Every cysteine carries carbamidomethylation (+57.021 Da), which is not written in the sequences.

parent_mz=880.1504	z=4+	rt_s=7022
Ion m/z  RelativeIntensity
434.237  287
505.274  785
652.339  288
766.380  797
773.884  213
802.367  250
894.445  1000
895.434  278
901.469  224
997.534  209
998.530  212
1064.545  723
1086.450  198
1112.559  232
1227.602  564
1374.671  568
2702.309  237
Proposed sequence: GTSEDSKPTNSPVDDESSLGFSSEGIQNFASTAR [60%]; or other [40%]
Matched peaks:
y4: 434.24
y5: 505.27
y6: 652.34
y7: 766.38
y8: 894.45
y10: 1064.55
b8: 802.37
b11-H2O: 1086.45

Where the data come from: The digest was prepared with trypsin. The spectra were recorded on Q Exactive Plus.